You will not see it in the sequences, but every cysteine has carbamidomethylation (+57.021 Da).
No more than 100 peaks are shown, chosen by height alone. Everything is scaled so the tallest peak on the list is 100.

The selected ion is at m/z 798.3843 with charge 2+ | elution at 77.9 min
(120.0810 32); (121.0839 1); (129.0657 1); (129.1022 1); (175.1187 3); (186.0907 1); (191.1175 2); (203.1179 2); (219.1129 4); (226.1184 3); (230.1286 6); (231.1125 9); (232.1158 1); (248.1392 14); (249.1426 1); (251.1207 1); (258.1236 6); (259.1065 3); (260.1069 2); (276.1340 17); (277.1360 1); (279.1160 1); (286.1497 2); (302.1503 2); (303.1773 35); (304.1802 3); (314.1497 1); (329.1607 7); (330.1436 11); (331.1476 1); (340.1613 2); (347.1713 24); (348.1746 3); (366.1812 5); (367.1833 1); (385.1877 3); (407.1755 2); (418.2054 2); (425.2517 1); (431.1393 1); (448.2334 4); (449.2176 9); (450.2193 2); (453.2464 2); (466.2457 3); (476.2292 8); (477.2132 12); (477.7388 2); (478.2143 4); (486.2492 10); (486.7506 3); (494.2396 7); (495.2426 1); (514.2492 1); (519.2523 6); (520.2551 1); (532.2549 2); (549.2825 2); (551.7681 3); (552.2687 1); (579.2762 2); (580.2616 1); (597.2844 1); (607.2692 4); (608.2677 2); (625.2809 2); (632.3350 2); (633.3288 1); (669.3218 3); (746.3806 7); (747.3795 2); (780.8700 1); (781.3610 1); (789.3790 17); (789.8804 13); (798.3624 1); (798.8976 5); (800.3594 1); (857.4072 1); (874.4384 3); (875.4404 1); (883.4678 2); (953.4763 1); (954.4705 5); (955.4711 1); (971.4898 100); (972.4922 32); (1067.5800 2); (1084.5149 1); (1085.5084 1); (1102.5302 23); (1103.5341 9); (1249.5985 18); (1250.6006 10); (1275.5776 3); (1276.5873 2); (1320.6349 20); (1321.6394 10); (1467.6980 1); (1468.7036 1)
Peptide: QFAFMPQNITDQR, 0.99
Modifications: none
Formula: C70H106N20O21S
Theoretical neutral mass: 1594.7562 Da
Share of listed intensity explained: 89%
Bond coverage: 12 of 12
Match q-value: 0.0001
Observed mass: 1594.754 Da
Residues whose order the peaks leave open: none
Ions assigned:
- 971.4898: y8
- 303.1773: y2
- 120.0810: immonium F
- 972.4922: y8 13C
- 347.1713: b3
- 1102.5302: y9
- 1320.6349: y11
- 1249.5985: y10
- 789.3790: prec-18^2+
- 276.1340: b2
- 248.1392: a2
- 789.8804: prec-18^2+ 13C
- 477.2132: b4-17
- 330.1436: b3-17
- 1321.6394: y11 13C
- 486.2492: y8^2+
- 1250.6006: y10 13C
- 1103.5341: y9 13C
- 476.2292: b4-18
- 494.2396: b4
- 746.3806: y6
- 329.1607: b3-18
- 519.2523: y4
- 258.1236: b2-18
- 954.4705: y8-17
- 366.1812: int(FAF)
- 607.2692: b5-18
- 219.1129: int(FA)
- 478.2143: b4-17 13C
- 874.4384: y7
- 175.1187: y1
- 259.1065: b2-17
- 466.2457: a4
- 1275.5776: b11-18
- 486.7506: y8^2+ 13C
- 226.1184: int(PQ)
- 669.3218: int(PQNITD)
- 551.7681: y9^2+
- 304.1802: y2 13C
- 348.1746: b3 13C
- 477.7388: y8-17^2+
- 340.1613: int(PQN)
- 632.3350: y5
- 625.2809: b5
- 418.2054: y3
- 191.1175: int(FA-28)
- 1276.5873: b11-18 13C
- 747.3795: y6 13C
- 286.1497: y2-17
- 608.2677: b5-18 13C
- 453.2464: int(PQNI)
- 121.0839: immonium F 13C
- 495.2426: b4 13C
- 277.1360: b2 13C
- 857.4072: y7-17
- 251.1207: int(FM-28)
- 331.1476: b3-17 13C
- 1085.5084: y9-17
- 367.1833: int(FAF) 13C
- 1467.6980: y12
- 249.1426: a2 13C
- 520.2551: y4 13C
- 955.4711: y8-17 13C
- 552.2687: y9^2+ 13C
- 875.4404: y7 13C
- 953.4763: y8-18
- 597.2844: a5
- 279.1160: int(FM)
- 1468.7036: y12 13C
- 1084.5149: y9-18

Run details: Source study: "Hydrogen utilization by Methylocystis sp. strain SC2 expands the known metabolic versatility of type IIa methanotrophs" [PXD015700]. organism=Methylocystis hydrogenophila. Experimental condition: strain: SC2; material: cells. Digestion protease: trypsin. Spectrometer: Q Exactive.